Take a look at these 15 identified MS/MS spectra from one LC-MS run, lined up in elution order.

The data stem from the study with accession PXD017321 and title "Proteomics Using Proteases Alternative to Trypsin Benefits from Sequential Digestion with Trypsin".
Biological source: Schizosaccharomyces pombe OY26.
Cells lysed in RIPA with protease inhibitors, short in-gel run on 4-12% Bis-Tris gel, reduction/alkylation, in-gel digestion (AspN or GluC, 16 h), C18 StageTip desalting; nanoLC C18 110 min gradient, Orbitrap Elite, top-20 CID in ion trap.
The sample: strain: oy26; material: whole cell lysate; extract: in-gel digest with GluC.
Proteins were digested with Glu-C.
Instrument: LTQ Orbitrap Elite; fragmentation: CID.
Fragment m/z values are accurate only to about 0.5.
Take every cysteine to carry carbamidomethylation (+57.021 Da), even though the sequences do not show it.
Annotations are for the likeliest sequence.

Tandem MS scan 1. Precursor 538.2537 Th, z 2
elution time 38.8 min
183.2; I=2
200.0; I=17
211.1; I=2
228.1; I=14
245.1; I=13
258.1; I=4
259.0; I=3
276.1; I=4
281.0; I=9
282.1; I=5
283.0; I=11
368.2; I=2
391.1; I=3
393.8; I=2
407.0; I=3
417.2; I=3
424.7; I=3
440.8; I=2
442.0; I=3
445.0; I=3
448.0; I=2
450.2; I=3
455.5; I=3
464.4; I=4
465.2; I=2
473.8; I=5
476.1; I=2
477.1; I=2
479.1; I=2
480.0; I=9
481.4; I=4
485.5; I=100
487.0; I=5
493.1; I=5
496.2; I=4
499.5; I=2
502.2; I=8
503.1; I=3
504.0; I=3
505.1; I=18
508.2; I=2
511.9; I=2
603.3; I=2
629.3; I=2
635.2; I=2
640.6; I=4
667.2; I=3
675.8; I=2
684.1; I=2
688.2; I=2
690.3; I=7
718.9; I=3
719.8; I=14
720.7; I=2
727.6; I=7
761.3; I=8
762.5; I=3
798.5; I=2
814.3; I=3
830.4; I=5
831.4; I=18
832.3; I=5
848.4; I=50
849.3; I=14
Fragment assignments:
245.1,y2 +PE
603.3,y5 +RDS
690.3,y6 +S
761.3,y7 +A
848.4,y8 +S
228.1,b2 +NI
629.3,b6
831.4,b8 +DS
830.4,y8-H2O
211.1,b2-NH3
368.2,b4-H2O
814.3,b8-NH3
200.0,a2
832.3,b8 13C
849.3,y8 13C
Top candidate: NISASRDSPE, 0.99
Monoisotopic mass: 1074.4942 Da | Share of listed intensity explained: 35% | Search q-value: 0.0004

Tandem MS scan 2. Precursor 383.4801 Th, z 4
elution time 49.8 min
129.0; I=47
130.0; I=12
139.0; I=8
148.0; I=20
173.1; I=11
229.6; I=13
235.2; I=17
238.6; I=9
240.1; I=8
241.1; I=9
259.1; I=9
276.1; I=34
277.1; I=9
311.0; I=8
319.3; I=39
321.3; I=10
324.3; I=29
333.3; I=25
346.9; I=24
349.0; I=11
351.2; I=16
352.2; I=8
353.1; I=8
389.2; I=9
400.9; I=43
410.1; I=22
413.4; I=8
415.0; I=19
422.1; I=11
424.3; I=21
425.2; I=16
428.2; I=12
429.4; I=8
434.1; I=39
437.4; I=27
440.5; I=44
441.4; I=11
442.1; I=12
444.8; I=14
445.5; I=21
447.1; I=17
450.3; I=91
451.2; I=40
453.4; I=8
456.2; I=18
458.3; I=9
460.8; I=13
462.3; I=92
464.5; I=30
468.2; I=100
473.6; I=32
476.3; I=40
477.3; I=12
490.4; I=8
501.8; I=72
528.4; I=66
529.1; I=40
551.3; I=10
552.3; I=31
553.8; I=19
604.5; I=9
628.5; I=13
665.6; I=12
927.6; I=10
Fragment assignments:
148.0,y1 +E
276.1,y2 +K
139.0,y2(2+)
389.2,y3 +I
476.3,y4 +S
604.5,y5 +K
434.1,y7(2+) +YV
490.4,y8(2+) +I
422.1,y10(3+) +RK
424.3,b4
552.3,b5 +K
665.6,b6 +I
333.3,b6(2+)
415.0,b7(2+) +Y
927.6,b8 +V
464.5,b8(2+)
528.4,b9(2+) +K
628.5,b11(2+) +SI
462.3,b12(3+) +K
259.1,y2-NH3
458.3,y4-H2O
324.3,b6-H2O(2+)
413.4,b11-H2O(3+)
240.1,a3
477.3,y4 13C
Top candidate: [Gln->pyro-Glu]-QGVRKIYVKSIKE, 0.99
Monoisotopic mass: 1529.8930 Da | Share of listed intensity explained: 38% | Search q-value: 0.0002

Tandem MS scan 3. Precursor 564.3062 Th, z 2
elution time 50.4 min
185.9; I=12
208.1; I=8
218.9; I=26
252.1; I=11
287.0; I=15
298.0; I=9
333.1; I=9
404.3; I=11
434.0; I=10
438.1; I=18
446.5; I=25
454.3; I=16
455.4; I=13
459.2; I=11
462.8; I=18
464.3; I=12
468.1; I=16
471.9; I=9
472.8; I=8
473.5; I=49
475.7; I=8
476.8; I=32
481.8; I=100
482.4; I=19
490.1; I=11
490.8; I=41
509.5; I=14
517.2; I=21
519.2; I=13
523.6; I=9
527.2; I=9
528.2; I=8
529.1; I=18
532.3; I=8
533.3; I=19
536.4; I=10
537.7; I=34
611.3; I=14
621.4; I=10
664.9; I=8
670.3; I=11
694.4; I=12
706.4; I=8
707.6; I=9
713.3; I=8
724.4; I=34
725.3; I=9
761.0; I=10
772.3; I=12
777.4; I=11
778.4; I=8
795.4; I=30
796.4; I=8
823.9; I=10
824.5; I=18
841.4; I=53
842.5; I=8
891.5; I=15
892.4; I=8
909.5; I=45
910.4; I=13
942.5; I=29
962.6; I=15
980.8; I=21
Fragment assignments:
218.9,y2 +AE
333.1,y3 +N
404.3,y4 +A
517.2,y5 +I
841.4,y8 +PKV
942.5,y9 +T
471.9,y9(2+)
185.9,b2 +GQ
287.0,b3 +T
611.3,b6 +PKV
724.4,b7 +I
795.4,b8 +A
909.5,b9 +N
490.8,b10(2+) +A
706.4,b7-H2O
777.4,b8-H2O
891.5,b9-H2O
725.3,b7 13C
796.4,b8 13C
842.5,y8 13C
910.4,b9 13C
Top candidate: GQTPKVIANAE, 0.99
Monoisotopic mass: 1126.5982 Da | Share of listed intensity explained: 38% | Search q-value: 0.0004

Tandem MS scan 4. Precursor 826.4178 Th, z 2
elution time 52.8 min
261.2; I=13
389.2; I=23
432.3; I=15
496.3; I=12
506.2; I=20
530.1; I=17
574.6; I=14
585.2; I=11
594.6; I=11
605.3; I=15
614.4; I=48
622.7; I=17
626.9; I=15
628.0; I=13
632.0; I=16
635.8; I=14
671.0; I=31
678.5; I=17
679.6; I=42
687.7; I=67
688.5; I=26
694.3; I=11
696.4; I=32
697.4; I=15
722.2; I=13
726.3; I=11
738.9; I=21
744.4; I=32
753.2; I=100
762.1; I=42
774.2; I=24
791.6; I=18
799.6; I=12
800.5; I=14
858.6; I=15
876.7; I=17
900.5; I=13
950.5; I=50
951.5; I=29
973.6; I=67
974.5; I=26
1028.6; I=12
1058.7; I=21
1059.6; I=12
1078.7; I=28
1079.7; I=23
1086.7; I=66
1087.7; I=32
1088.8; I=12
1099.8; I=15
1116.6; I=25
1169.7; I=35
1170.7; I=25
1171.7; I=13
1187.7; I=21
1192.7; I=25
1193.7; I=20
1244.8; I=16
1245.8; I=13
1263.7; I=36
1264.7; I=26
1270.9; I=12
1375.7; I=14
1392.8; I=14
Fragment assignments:
679.6,y6
950.5,y8 +RD
1078.7,y9 +K
1192.7,y10 +N
1263.7,y11 +A
696.4,y12(2+) +Q
261.2,b2 +FL
389.2,b3 +Q
574.6,b5 +AN
858.6,b7 +KR
973.6,b8 +D
1086.7,b9 +I
1187.7,b10 +T
594.6,b10(2+)
1375.7,b12 +TS
1169.7,b10-H2O
432.3,a4
753.2,y13(2+) or b13(2+)
951.5,y8 13C
974.5,b8 13C
1079.7,y9 13C
1087.7,b9 13C
1170.7,b10-H2O 13C
1193.7,y10 13C
1264.7,y11 13C
Top candidate: FLQANKRDITTSEE, 0.99
Monoisotopic mass: 1650.8213 Da | Share of listed intensity explained: 51% | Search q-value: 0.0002

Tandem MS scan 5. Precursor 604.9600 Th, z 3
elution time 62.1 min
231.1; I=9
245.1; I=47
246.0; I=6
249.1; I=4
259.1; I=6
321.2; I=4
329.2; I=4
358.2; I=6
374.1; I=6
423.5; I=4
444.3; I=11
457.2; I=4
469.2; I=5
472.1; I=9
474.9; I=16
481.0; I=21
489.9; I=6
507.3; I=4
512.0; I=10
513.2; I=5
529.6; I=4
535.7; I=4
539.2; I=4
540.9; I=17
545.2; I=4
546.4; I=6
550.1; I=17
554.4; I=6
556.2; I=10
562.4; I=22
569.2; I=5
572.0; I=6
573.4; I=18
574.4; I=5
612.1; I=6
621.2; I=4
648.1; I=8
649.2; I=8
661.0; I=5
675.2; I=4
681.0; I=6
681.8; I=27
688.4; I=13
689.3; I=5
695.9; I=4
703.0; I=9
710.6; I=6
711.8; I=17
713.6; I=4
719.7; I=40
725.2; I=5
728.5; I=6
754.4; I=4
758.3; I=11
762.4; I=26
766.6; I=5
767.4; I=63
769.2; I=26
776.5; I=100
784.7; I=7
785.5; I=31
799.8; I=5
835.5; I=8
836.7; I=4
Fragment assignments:
245.1,y2 +PE
358.2,y3 +L
573.4,y5 +SK
688.4,y6 +D
835.5,y7 +F
661.0,y11(2+)
711.8,y12(2+) +T
474.9,y12(3+)
769.2,y13(2+) +D
481.0,b8-H2O(2+)
574.4,y5 13C
689.3,y6 13C
Top candidate: EFDTKKNDFDSKLPE, 0.99
Monoisotopic mass: 1811.8578 Da | Share of listed intensity explained: 24% | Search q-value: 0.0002

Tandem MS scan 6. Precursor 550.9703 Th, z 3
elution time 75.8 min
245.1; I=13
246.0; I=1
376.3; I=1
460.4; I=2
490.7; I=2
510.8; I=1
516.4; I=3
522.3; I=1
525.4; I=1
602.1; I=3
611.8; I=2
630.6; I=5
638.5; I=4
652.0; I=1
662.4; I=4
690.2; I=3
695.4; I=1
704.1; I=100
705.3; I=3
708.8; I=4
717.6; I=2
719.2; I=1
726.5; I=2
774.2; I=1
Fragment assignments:
245.1,y2 +PE
662.4,y11(2+)
602.1,b10(2+)
630.6,b11(2+) +G
704.1,b12(2+) +F
Top candidate: TIIRGTLRYQGFPE, 0.90
Monoisotopic mass: 1649.8889 Da | Share of listed intensity explained: 77% | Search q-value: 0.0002

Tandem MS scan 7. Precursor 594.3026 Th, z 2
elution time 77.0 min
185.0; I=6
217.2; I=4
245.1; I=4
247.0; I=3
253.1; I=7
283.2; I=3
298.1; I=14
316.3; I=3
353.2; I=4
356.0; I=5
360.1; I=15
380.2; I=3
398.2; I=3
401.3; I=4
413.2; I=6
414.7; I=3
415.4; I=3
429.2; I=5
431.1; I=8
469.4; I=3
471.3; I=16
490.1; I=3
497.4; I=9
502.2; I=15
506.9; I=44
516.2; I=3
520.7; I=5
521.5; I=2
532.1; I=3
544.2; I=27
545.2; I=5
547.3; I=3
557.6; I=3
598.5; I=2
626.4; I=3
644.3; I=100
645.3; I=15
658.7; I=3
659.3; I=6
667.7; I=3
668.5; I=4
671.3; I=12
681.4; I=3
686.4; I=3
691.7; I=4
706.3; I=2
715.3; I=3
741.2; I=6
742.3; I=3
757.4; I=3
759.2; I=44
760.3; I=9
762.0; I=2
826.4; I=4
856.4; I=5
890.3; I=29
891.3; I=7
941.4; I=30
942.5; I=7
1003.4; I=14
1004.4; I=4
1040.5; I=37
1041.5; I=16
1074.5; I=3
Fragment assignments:
247.0,y2 +VE
490.1,y4 +KD
547.3,y5 +G
644.3,y6 +P
759.2,y7 +D
380.2,y7(2+)
890.3,y8 +M
1003.4,y9 +I
502.2,y9(2+)
1074.5,y10 +A
185.0,b2 +LA
298.1,b3 +I
429.2,b4 +M
544.2,b5 +D
826.4,b8 +PGK
941.4,b9 +D
471.3,b9(2+)
1040.5,b10 +V
741.2,y7-H2O
401.3,a4
516.2,a5
545.2,b5 13C
645.3,y6 13C
760.3,y7 13C
891.3,y8 13C
942.5,b9 13C
1004.4,y9 13C
1041.5,b10 13C
Top candidate: LAIMDPGKDVE, 0.99
Monoisotopic mass: 1186.5904 Da | Share of listed intensity explained: 69% | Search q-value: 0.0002

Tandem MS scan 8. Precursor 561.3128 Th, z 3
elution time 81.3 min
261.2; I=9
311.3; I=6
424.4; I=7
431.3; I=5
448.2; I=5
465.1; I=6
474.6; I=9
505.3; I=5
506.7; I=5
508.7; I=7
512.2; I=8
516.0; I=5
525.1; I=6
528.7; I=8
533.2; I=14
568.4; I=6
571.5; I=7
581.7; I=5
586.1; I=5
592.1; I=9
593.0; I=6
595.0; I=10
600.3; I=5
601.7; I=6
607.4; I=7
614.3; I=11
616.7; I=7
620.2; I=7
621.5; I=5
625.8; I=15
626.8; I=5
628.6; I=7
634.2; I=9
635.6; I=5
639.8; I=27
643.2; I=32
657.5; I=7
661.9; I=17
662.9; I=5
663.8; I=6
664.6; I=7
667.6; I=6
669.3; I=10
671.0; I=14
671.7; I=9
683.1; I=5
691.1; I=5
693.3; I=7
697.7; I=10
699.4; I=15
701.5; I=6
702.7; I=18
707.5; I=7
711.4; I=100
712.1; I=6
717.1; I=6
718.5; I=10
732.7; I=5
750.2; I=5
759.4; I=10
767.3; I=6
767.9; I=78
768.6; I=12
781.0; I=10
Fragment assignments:
261.2,y2 +LE
699.4,y13(2+)
568.4,b6
667.6,b7 +V
661.9,b13(2+)
711.4,b14(2+) +V
767.9,b15(2+) +L
Top candidate: VNAAIVVSSNRPNVLE, 0.99
Monoisotopic mass: 1680.9159 Da | Share of listed intensity explained: 33% | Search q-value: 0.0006

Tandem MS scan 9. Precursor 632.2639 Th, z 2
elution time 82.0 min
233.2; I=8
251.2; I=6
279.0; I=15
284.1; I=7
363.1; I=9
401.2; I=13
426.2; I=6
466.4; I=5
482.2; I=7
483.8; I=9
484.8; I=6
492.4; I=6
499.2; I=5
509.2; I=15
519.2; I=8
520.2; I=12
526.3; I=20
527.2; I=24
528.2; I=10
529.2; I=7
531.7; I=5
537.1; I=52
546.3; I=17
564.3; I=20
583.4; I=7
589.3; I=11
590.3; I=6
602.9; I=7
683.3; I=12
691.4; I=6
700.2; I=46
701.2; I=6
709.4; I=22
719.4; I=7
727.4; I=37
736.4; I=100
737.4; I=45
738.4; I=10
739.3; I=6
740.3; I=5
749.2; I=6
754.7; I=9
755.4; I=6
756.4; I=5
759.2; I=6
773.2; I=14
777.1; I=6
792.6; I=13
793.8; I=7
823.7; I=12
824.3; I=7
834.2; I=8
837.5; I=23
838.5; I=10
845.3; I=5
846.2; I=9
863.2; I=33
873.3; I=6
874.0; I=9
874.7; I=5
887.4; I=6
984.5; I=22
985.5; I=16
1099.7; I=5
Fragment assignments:
537.1,y4
700.2,y5 +Y
863.2,y6 +Y
401.2,b4
564.3,b5 +Y
727.4,b6 +Y
887.4,b7 +C
519.2,y4-H2O
520.2,y4-NH3
683.3,y5-NH3
845.3,y6-H2O
846.2,y6-NH3
284.1,b3-H2O
546.3,b5-H2O
709.4,b6-H2O
701.2,y5 13C
Top candidate: TSLVYYCDNE, 0.90
Monoisotopic mass: 1262.5125 Da | Share of listed intensity explained: 35% | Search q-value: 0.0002

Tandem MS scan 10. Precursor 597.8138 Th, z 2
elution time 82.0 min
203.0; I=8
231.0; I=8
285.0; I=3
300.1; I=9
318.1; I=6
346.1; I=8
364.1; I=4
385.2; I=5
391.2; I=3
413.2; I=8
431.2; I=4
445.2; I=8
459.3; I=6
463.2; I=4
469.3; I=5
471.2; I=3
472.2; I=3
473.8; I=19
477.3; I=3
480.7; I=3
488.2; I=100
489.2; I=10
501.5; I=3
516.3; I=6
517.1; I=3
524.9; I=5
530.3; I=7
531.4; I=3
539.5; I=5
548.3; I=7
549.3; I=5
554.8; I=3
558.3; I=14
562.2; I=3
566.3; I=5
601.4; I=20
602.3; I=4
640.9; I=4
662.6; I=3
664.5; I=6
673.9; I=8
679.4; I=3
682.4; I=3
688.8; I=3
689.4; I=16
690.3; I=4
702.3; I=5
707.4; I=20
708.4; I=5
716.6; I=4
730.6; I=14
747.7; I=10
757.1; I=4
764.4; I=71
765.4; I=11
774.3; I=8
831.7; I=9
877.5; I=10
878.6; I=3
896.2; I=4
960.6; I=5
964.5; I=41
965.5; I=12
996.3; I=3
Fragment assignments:
391.2,y3 +RSE
488.2,y4 +P
601.4,y5 +I
764.4,y6 +Y
877.5,y7 +L
964.5,y8 +S
231.0,b2 +VM
318.1,b3 +S
431.2,b4 +L
707.4,b6 +YI
960.6,b8 +PR
471.2,y4-NH3
473.8,y8-H2O(2+)
300.1,b3-H2O
413.2,b4-H2O
689.4,b6-H2O
566.3,a5
679.4,a6
489.2,y4 13C
602.3,y5 13C
690.3,b6-H2O 13C
708.4,b6 13C
765.4,y6 13C
878.6,y7 13C
965.5,y8 13C
Top candidate: VMSLYIPRSE, 0.99
Monoisotopic mass: 1193.6114 Da | Share of listed intensity explained: 66% | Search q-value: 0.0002

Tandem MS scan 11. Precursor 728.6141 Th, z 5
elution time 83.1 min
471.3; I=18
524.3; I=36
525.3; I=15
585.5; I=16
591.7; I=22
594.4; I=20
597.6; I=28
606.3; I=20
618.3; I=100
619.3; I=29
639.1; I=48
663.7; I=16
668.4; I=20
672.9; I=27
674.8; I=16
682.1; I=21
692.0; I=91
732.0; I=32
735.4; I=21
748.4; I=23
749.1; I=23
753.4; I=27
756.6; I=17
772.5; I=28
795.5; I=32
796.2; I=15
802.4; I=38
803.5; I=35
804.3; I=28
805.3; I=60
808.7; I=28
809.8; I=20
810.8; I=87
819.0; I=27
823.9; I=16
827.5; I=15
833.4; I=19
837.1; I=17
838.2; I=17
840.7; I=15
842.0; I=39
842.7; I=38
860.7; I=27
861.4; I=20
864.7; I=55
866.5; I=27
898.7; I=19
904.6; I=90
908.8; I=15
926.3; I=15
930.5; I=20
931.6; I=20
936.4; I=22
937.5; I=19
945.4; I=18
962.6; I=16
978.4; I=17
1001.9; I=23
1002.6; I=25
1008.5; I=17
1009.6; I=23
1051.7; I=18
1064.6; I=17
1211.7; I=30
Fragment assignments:
618.3,y5
802.4,y7 +AI
930.5,y8 +K
1211.7,y11 +PAI
926.3,y17(2+)
795.5,b15(2+)
842.7,b24(3+)
619.3,y5 13C
Top candidate: NAPKNALPAERIADQKAVDAKLLPAIKAIPNMKE, 0.90
Monoisotopic mass: 3638.0342 Da | Share of listed intensity explained: 17% | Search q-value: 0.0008

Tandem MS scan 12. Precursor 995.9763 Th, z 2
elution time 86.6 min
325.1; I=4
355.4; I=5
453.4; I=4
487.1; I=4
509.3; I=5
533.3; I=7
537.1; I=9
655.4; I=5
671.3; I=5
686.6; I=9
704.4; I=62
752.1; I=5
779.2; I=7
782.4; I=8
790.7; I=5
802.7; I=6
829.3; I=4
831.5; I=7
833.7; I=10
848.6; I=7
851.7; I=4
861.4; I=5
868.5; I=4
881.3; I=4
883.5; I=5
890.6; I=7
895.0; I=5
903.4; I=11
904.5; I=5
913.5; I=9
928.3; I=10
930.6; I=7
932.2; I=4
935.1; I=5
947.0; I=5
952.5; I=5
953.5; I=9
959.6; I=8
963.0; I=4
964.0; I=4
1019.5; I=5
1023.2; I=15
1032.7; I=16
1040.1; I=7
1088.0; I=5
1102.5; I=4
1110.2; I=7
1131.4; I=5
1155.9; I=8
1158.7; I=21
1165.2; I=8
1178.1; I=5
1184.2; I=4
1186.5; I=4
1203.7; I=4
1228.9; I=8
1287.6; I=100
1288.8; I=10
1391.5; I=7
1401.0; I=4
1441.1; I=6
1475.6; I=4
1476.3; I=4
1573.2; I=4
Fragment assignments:
704.4,y7
833.7,y8 +E
1032.7,y10 +QA
959.6,b9
1158.7,b11 +QA
1287.6,b12 +E
686.6,y7-H2O
913.5,b18-H2O(2+)
1288.8,b12 13C
Top candidate: [Acetyl]-SVDTAKSDIQAEPSTGTLE, 0.90
Monoisotopic mass: 1989.9379 Da | Share of listed intensity explained: 44% | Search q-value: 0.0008

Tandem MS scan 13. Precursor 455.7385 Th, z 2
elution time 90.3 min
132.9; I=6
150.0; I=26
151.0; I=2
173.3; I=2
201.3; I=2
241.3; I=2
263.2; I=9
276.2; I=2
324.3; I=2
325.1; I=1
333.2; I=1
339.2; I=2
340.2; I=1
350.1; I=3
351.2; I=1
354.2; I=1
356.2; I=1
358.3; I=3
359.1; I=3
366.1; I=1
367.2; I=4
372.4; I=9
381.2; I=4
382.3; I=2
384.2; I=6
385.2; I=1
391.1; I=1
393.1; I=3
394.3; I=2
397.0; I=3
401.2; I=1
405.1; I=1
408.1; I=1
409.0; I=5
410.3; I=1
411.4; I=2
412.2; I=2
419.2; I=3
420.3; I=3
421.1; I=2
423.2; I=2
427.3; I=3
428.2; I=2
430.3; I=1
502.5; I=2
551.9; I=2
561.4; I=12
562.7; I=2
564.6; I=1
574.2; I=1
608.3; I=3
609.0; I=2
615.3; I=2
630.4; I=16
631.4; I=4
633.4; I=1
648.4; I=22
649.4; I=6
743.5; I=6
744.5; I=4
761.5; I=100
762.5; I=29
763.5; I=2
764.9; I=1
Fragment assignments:
150.0,y1 +M
263.2,y2 +I
561.4,b5
648.4,b6 +S
761.5,b7 +I
630.4,b6-H2O
743.5,b7-H2O
372.4,b7-H2O(2+)
649.4,b6 13C
762.5,b7 13C
Top candidate: KFGDLSIM, 0.99
Monoisotopic mass: 909.4630 Da | Share of listed intensity explained: 66% | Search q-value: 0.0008

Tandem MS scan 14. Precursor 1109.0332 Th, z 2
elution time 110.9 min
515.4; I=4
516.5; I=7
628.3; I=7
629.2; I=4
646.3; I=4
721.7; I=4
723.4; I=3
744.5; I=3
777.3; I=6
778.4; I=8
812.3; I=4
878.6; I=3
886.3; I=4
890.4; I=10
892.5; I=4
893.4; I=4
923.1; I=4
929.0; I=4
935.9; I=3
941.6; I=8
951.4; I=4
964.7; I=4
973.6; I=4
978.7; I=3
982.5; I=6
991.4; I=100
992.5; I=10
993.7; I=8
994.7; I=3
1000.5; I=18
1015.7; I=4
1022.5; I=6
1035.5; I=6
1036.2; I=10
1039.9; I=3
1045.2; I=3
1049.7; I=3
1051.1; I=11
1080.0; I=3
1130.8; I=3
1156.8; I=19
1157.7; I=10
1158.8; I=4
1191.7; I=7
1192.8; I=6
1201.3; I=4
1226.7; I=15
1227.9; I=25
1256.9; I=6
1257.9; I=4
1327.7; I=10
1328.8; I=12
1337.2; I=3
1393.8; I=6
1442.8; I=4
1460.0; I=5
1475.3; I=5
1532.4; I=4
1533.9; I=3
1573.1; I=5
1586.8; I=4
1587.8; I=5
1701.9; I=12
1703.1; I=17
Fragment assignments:
516.5,y5
1226.7,y11
1327.7,y12 +T
646.3,b6
777.3,b7 +M
890.4,b8 +L
991.4,b9 +T
1586.8,b14
1701.9,b15 +D
515.4,b5-H2O
628.3,b6-H2O
973.6,b9-H2O
941.6,b17-H2O(2+)
992.5,b9 13C
1587.8,b14 13C
Top candidate: [Acetyl]-SSNDSIMLTPLKEQDPTVAE, 0.90
Monoisotopic mass: 2216.0518 Da | Share of listed intensity explained: 41% | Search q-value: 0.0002

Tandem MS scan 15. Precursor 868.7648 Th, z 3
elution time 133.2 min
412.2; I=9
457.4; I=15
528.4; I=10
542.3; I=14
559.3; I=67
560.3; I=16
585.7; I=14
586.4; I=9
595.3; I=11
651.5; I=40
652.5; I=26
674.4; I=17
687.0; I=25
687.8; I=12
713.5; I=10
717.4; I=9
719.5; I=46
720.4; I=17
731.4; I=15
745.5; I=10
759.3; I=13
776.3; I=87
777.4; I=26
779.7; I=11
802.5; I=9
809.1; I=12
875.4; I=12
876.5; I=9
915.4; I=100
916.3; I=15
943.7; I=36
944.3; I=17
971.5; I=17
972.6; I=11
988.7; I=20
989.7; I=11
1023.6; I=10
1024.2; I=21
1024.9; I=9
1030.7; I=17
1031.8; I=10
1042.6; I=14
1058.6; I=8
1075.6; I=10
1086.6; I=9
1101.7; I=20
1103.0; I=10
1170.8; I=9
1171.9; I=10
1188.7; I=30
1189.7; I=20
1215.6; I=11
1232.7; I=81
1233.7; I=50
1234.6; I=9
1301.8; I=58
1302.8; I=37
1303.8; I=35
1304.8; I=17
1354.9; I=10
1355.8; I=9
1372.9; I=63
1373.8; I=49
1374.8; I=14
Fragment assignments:
559.3,y5
719.5,y6 +C
776.3,y7 +G
875.4,y8 +V
1232.7,y11 +PFI
731.4,b7
802.5,b8 +A
1075.6,b10 +WS
1188.7,b11 +L
1301.8,b12 +I
651.5,b12(2+)
1372.9,b13 +A
687.0,b13(2+)
809.1,b15(2+) +PF
915.4,b17(2+) +IV
943.7,b18(2+) +G
1023.6,b19(2+) +C
1215.6,y11-NH3
713.5,b7-H2O
1170.8,b11-H2O
1354.9,b13-H2O
971.5,b9-NH3 or y9-NH3
988.7,b9 or y9
560.3,y5 13C
720.4,y6 13C
777.4,y7 13C
1189.7,b11 13C
1233.7,y11 13C
1302.8,b12 13C
1355.8,b13-H2O 13C
1373.8,b13 13C
Top candidate: TGIPQSFAWSLIAPFIVGCPAENE, 0.90
Monoisotopic mass: 2603.2730 Da | Share of listed intensity explained: 69% | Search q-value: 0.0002